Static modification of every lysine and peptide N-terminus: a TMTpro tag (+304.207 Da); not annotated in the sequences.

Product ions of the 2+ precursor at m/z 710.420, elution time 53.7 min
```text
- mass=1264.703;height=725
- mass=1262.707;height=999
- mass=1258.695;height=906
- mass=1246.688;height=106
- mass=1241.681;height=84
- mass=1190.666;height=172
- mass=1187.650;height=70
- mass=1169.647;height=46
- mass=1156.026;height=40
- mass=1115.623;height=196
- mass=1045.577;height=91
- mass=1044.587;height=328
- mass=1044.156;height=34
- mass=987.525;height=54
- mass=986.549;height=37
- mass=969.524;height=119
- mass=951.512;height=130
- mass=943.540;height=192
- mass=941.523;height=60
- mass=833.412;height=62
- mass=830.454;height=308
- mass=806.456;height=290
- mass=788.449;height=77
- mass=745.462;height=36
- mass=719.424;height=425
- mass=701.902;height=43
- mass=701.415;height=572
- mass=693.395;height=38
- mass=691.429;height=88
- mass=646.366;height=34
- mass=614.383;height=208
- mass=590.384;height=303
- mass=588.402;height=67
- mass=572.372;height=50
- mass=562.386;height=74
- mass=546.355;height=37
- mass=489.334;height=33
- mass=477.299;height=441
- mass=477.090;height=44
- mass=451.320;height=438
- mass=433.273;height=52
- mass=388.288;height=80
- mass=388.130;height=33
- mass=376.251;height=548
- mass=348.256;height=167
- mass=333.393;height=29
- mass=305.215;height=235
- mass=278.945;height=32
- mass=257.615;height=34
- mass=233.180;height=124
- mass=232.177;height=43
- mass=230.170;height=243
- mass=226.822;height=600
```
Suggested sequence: ATIESYK, very strong, 99%
Molecular formula: C52[13C]14H108N10[15N]4O19; Calculated mass: 1418.8266 Da; Share of listed intensity explained: 50%; Source protein: Small ribosomal subunit protein bS6 (rpsF, Q6MRP3); Location: 34-40
Peak assignments:
701.415 → y_3
376.251 → b_1
477.299 → b_2
451.320 → y_1
719.424 → b_4
1044.587 → y_6
830.454 → y_4
590.384 → b_3
806.456 → b_5
305.215 → tag ion
614.383 → y_2
943.540 → y_5
348.256 → a_1
951.512 → b_6-H2O
969.524 → b_6
691.429 → a_4
788.449 → b_5-H2O
562.386 → a_3
941.523 → a_6
572.372 → b_3-H2O
701.902 → precursor-NH3^2

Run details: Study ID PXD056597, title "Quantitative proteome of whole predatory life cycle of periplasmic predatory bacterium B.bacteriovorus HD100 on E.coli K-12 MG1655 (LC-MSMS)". Origin (species): Bdellovibrio bacteriovorus HD100. Sample details: strain: HD100 and K-12 MG1655; material: cell pellet; genotype: wild type; medium: Ca/HEPES buffer. Digestion of the proteins employed trypsin. Spectrometer: Orbitrap Fusion Lumos.